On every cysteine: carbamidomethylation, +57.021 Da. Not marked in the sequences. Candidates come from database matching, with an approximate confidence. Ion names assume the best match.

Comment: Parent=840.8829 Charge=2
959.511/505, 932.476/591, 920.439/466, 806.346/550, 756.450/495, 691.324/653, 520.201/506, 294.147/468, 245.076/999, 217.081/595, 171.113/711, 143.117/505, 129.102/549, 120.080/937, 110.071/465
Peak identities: 245.076: b2; 120.080: F immonium; 691.324: y6; 217.081: a2; 806.346: y7; 129.102: y1-H2O; 520.201: b5; 294.147: y2
Candidates:
1. DEFGAELLDGGPWM[Oxidation]K | probable, 90%
Mods: oxidation on M14
Molecular formula: C75H109N17O25S
Theoretical neutral mass: 1679.7501 Da
Error: +0.7 ppm
Intensity explained: 58%
Backbone bonds with an ion: 5 of 14
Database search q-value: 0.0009
Precursor neutral mass: 1679.751 Da
Order taken from the database: D1-E2, F3-A5, E6-L8, G10-W13, M14-K15

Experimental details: The sample: material: biological traces on historical clothing; extract: SDS-PAGE single band, trypsin digest. Proteolytic enzyme: trypsin. The spectra were recorded on Orbitrap Astral.